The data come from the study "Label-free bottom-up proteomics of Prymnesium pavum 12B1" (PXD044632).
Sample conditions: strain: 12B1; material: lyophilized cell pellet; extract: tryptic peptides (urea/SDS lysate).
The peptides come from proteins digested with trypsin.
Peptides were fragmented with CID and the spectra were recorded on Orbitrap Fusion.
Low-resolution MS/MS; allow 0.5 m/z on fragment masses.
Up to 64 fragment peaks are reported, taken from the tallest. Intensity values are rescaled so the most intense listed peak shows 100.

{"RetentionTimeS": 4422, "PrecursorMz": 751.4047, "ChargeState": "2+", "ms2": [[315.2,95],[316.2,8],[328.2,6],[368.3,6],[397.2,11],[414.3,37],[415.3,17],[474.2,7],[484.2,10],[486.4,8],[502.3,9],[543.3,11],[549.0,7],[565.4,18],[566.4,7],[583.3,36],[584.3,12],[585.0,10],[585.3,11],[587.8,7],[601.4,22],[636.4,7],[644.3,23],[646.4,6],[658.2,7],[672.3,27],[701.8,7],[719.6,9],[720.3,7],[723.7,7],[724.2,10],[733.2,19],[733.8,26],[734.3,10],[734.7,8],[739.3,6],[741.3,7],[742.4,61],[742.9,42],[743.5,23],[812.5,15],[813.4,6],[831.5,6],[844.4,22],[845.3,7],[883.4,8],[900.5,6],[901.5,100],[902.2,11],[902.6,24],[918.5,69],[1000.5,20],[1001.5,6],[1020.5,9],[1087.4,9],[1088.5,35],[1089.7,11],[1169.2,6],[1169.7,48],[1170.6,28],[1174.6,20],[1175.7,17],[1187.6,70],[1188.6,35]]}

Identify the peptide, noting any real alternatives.
TLLSSVGTAEEVPAK
Conf.: almost certain

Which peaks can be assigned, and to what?
* 315.2 = y3
* 414.3 = y4
* 543.3 = y5
* 672.3 = y6
* 844.4 = y8
* 901.5 = y9
* 1000.5 = y10
* 1087.4 = y11
* 1174.6 = y12
* 587.8 = y12^2+
* 644.3 = y13^2+
* 328.2 = b3
* 415.3 = b4
* 502.3 = b5
* 601.4 = b6
* 1088.5 = b11
* 1187.6 = b12
* 883.4 = y9-H2O
* 484.2 = b5-H2O
* 583.3 = b6-H2O
* 741.3 = b8-H2O
* 812.5 = b9-H2O
* 1169.7 = b12-H2O
* 397.2 = b4-H2O or y4-NH3
* 742.4 = p-H2O^2+
* 584.3 = b6-H2O isotope
* 813.4 = b9-H2O isotope
* 845.3 = y8 isotope
* 1001.5 = y10 isotope
* 1089.7 = b11 isotope
* 1170.6 = b12-H2O isotope
* 1175.7 = y12 isotope
* 1188.6 = b12 isotope

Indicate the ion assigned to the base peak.
The ion observed at m/z 901.5 is y9. It represents the last 9 residues (GTAEEVPAK), charge 1+.

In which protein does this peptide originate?
Pyrroline-5-carboxylate reductase (AB1Y20_007956, A0AB34IV80), residues 166 to 180.

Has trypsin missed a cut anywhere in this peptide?
Missed cleavages: none.